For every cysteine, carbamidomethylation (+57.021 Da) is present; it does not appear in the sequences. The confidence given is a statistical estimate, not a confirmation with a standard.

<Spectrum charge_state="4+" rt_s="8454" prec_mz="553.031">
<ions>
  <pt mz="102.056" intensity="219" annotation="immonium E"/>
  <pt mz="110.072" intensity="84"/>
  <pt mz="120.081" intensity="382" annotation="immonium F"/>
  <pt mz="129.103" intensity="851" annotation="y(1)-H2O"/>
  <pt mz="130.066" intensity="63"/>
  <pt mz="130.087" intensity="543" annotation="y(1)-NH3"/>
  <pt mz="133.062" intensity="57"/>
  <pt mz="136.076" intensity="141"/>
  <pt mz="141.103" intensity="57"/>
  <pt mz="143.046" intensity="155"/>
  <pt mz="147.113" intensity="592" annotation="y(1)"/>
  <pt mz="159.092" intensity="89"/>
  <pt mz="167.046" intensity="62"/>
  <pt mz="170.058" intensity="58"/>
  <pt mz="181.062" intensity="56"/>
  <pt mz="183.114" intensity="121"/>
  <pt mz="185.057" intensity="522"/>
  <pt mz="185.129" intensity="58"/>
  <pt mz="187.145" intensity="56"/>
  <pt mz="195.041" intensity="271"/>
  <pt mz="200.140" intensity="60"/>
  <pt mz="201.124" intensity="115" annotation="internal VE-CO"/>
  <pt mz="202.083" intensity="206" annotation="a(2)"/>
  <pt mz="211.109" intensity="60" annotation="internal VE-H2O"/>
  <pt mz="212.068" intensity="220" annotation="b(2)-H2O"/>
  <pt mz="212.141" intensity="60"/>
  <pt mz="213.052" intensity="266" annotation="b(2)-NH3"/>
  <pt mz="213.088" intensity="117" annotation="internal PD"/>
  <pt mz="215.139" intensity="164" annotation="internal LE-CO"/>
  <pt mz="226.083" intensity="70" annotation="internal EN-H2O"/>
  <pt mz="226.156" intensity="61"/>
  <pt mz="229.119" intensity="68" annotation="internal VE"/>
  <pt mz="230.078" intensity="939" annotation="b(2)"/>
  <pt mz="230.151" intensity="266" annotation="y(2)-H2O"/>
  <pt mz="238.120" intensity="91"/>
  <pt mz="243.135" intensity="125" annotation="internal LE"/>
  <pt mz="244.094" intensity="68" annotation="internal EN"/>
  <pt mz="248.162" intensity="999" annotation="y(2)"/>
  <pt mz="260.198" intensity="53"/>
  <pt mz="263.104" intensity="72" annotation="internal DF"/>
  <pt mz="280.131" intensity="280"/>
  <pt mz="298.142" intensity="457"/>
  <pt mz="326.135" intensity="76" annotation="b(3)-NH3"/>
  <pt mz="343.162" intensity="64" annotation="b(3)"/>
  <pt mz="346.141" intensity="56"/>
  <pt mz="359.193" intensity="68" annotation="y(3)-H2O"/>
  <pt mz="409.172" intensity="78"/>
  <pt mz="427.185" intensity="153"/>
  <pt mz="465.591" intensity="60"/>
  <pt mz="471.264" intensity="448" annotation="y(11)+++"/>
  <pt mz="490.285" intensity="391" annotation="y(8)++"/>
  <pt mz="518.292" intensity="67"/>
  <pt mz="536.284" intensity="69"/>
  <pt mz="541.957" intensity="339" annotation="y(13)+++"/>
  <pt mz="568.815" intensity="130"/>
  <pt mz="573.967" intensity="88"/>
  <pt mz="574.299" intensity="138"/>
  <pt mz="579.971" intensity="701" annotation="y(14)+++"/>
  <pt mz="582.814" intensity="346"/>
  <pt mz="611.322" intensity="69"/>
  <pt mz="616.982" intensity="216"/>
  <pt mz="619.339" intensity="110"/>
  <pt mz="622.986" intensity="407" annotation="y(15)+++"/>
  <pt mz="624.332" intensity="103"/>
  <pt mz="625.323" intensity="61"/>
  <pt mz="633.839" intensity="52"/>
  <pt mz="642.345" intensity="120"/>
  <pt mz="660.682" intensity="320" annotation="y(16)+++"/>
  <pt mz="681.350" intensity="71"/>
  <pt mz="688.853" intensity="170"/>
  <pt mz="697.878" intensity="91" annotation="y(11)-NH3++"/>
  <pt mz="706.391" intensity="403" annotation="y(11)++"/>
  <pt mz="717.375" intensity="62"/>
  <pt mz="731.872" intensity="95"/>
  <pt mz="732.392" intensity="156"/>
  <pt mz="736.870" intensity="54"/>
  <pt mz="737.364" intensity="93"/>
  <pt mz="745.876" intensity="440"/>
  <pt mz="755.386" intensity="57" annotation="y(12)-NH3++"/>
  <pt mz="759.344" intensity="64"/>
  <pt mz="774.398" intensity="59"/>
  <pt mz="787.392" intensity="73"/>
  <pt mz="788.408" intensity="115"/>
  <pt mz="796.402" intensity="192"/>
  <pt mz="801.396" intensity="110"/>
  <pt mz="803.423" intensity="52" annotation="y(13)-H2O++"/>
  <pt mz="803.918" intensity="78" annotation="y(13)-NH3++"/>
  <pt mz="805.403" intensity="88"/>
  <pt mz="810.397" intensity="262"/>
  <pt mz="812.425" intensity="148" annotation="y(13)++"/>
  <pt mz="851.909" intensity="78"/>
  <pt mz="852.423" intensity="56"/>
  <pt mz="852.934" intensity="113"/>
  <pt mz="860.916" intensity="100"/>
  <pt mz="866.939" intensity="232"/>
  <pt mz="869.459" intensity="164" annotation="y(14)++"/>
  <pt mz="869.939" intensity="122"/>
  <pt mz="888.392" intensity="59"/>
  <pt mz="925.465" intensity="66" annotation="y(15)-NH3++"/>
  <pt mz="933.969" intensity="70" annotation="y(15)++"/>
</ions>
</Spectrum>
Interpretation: DNLENPDFREIRSFVETK
Conf.: 0.90
Runners-up: -
From protein: 1-phosphatidylinositol 4,5-bisphosphate phosphodiesterase gamma-2 (PLCG2, P16885); Observed mass: 2208.095 Da; Order not fixed by the main ion series: D1-N2, P6-D7, F8-E10, I11-E16

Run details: Species of origin: Homo sapiens. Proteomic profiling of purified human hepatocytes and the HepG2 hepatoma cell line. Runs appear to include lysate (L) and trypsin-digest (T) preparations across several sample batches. Conditions of this sample: method: Q Exactive, LC-MS/MS. Protein digestion was performed with trypsin. Ions fragmented via HCD.